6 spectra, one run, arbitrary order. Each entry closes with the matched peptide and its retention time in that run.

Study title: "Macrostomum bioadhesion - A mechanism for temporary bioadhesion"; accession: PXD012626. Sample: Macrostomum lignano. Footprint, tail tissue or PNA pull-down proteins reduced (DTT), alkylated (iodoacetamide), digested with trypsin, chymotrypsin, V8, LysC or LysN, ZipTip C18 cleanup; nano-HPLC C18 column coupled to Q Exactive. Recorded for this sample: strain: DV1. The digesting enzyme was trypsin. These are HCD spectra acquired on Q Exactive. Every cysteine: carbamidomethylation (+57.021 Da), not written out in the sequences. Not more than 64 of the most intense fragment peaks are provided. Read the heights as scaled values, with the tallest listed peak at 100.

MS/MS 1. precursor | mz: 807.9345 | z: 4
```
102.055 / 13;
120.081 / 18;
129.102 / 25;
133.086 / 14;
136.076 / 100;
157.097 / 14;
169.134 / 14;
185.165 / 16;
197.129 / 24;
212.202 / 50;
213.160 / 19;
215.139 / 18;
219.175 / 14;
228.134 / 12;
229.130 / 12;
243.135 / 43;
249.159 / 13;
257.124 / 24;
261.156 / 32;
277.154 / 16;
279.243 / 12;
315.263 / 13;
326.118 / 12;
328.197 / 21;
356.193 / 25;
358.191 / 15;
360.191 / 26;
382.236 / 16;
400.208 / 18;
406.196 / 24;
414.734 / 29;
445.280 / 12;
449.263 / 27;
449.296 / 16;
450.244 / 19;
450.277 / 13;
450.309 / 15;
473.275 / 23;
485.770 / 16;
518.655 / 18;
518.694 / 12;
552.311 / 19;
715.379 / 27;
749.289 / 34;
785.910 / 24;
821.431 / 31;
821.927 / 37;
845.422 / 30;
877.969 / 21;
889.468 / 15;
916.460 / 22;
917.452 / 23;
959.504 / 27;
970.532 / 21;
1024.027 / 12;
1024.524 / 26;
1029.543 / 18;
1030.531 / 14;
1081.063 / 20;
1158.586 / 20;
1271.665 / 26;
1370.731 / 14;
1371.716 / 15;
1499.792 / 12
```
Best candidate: VGAGAPVYLAAVLEYLAAEVLELAGNAARDNK - very strong
Peak assignments: imm. E at 102.055, a2 at 129.102, imm. Y at 136.076, b2 at 157.097, b3 at 228.134, internal NAA at 257.124, y2 at 261.156, a5 at 328.197, b5 at 356.193, internal PVY at 360.191, internal LEY at 406.196, internal PVYL at 473.275, b7 at 552.311, b8 at 715.379, y15++ at 785.910, y16++ at 821.431, y16++ 13C at 821.927, y8 at 845.422, y17++ at 877.969, y9 at 916.460, y18++ at 959.504, b11 at 970.532, y19++ at 1024.027, y19++ 13C at 1024.524, y10 at 1029.543, y11 at 1158.586, y12 at 1271.665, y13 at 1370.731, y14 at 1499.792
Recorded at 66.0 min

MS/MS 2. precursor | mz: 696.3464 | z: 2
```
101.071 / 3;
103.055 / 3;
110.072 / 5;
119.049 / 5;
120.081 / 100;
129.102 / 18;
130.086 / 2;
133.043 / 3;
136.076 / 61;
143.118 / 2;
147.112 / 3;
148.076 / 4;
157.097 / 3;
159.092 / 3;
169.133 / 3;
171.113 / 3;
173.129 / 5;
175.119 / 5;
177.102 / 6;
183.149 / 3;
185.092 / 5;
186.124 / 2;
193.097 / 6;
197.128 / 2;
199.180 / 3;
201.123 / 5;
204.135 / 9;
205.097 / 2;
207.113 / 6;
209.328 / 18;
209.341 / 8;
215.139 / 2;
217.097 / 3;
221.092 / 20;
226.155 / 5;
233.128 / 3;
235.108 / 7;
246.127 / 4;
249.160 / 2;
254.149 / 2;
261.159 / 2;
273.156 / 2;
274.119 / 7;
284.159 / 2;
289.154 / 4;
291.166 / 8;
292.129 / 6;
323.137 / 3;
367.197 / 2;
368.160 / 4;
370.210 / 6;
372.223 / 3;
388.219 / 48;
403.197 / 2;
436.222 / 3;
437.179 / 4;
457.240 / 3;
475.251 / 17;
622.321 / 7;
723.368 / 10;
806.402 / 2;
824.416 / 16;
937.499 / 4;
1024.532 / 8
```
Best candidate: YGFSLTTFSPSGK - very strong
Peak assignments: imm. F at 120.081, y1-H2O at 129.102, y1-NH3 at 130.086, imm. Y at 136.076, y1 at 147.112, internal SP-CO at 157.097, internal SL-CO at 173.129, internal GF-CO at 177.102, internal SP at 185.092, y2-H2O at 186.124, a2 at 193.097, internal LT-H2O at 197.128, internal SL at 201.123, y2 at 204.135, internal GF at 205.097, internal FS-CO at 207.113, internal LT at 215.139, internal FS-H2O at 217.097, b2 at 221.092, internal FS at 235.108, y3-H2O at 273.156, internal GFS-H2O at 274.119, y3 at 291.166, internal GFS at 292.129, b3 at 368.160, y4-H2O at 370.210, y4 at 388.219, b4-H2O at 437.179, y5-H2O at 457.240, y5 at 475.251, y6 at 622.321, y7 at 723.368, y8-H2O at 806.402, y8 at 824.416, y9 at 937.499, y10 at 1024.532
Recorded at 46.1 min

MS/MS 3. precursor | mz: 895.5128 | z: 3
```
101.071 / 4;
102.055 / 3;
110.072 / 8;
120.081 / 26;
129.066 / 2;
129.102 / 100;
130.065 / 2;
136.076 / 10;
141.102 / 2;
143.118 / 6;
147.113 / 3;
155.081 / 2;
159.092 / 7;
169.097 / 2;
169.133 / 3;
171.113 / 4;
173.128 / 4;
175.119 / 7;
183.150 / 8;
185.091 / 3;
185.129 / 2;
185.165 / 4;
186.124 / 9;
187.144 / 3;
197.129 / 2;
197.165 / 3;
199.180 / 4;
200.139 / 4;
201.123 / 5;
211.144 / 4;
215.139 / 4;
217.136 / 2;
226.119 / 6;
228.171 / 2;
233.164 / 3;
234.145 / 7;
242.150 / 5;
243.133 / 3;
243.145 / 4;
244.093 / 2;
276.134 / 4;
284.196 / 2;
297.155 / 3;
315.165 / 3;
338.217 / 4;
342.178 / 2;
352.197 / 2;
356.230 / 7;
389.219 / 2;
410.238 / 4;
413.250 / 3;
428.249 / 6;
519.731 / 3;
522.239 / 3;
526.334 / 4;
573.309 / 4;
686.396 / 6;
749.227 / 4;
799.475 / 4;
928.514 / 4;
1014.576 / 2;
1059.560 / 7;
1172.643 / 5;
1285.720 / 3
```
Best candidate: GGKIGLFGGAGVGKTVLIMELINNVAR - very strong
Peak assignments: imm. E at 102.055, imm. F at 120.081, y1 at 175.119, b3-NH3 at 226.119, b3 at 243.145, internal IGL at 284.196, b4-H2O at 338.217, internal INN at 342.178, b4 at 356.230, b5 at 413.250, b6 at 526.334, y5 at 573.309, y6 at 686.396, y7 at 799.475, y8 at 928.514, b12 at 1014.576, y9 at 1059.560, y10 at 1172.643, y11 at 1285.720
Recorded at 61.9 min

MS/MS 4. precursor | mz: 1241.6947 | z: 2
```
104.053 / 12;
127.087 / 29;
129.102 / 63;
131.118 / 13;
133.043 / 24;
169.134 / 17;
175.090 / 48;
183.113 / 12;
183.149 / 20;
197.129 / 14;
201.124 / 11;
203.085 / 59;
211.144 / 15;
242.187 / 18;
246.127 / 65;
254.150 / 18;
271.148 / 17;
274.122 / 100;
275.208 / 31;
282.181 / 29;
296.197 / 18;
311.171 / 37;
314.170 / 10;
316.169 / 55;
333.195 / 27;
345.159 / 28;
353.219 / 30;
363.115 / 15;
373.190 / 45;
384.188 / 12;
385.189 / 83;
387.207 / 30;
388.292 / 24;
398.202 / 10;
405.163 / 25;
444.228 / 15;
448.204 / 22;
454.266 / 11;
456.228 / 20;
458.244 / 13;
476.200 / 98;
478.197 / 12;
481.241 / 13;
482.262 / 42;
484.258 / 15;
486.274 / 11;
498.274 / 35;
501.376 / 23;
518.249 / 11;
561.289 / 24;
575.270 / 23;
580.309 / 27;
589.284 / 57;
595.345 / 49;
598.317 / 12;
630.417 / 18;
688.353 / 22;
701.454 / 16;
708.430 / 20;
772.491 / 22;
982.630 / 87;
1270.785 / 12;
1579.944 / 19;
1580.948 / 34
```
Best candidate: AMICIVTNPVNSTVPIAAEILKK - very strong
Peak assignments: imm. M at 104.053, y1-H2O at 129.102, imm. C(cam) at 133.043, a2 at 175.090, b2 at 203.085, y2 at 275.208, internal PIA at 282.181, internal NPV at 311.171, internal AEI at 314.170, b3 at 316.169, internal PIAA at 353.219, internal CIV at 373.190, internal ICI at 387.207, y3 at 388.292, internal PVNS at 398.202, internal MIC at 405.163, a4 at 448.204, b4 at 476.200, internal PIAAE at 482.262, internal ICIV at 486.274, y4 at 501.376, internal MICI at 518.249, a5 at 561.289, b5 at 589.284, internal PIAAEI at 595.345, internal PVNSTV at 598.317, y5 at 630.417, b6 at 688.353, y6 at 701.454, y7 at 772.491, y9 at 982.630, y15 at 1579.944, y15 13C at 1580.948
Recorded at 54.5 min

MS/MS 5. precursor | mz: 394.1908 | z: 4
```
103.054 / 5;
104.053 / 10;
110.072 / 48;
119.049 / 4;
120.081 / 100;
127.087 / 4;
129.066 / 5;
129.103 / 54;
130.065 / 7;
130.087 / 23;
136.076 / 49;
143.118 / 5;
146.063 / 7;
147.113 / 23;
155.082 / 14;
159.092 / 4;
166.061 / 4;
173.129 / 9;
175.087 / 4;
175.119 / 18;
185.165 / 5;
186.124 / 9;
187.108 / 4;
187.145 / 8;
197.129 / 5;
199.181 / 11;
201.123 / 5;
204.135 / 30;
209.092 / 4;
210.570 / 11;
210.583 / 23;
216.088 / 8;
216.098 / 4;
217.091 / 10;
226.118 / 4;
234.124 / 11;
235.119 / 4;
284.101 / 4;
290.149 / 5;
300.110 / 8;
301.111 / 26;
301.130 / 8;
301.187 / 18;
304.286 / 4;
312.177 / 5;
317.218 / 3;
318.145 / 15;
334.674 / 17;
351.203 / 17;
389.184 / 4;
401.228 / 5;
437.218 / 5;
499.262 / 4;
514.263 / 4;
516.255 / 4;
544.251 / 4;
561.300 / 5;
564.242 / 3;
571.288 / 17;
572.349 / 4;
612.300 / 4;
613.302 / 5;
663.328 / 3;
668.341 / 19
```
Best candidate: TNFDKYHPGYFGK - very strong
Peak assignments: imm. H at 110.072, imm. F at 120.081, internal PG-CO at 127.087, y1-H2O at 129.103, y1-NH3 at 130.087, imm. Y at 136.076, y1 at 147.113, internal PG at 155.082, y2-H2O at 186.124, y2-NH3 at 187.108, y2 at 204.135, b2 at 216.098, internal HP at 235.119, internal YH at 301.130, internal PGY at 318.145, y6++ at 334.674, y3 at 351.203, y4 at 514.263, internal DKYH at 544.251, y5 at 571.288, y6 at 668.341
Recorded at 28.3 min

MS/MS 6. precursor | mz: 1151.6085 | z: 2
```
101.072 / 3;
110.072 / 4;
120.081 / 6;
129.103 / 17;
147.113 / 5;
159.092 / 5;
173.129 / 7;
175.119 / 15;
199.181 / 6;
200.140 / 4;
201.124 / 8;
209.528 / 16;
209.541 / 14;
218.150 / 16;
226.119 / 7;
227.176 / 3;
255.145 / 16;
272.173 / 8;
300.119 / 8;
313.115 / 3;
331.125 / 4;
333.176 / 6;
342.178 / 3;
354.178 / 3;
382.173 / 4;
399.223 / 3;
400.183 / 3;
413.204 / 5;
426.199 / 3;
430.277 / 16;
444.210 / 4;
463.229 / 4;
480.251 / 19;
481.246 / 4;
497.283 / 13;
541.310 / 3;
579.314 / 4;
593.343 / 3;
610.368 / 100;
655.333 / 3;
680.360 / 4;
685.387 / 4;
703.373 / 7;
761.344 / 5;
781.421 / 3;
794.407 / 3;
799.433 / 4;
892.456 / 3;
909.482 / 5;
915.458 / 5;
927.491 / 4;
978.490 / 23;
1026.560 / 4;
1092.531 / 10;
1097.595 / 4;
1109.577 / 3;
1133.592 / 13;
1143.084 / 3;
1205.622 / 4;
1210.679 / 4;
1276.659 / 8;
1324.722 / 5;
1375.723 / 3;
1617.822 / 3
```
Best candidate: LIGDSAKNQVALNPSNTVFDAK - very strong
Peak assignments: imm. Q at 101.072, imm. F at 120.081, y1-H2O at 129.103, y1 at 147.113, a2 at 199.181, y2-H2O at 200.140, y2-NH3 at 201.124, y2 at 218.150, b2 at 227.176, internal GDSA at 331.125, y3 at 333.176, internal NQV at 342.178, b4 at 399.223, internal PSNT at 400.183, y4 at 480.251, y5 at 579.314, y6 at 680.360, b7 at 685.387, b8-H2O at 781.421, y7 at 794.407, b8 at 799.433, b9-H2O at 909.482, b9 at 927.491, y9 at 978.490, b10 at 1026.560, y10 at 1092.531, b11 at 1097.595, precursor-NH3++ at 1143.084, y11 at 1205.622, b12 at 1210.679, y12 at 1276.659, b13 at 1324.722, y13 at 1375.723, y15 at 1617.822
Recorded at 37.4 min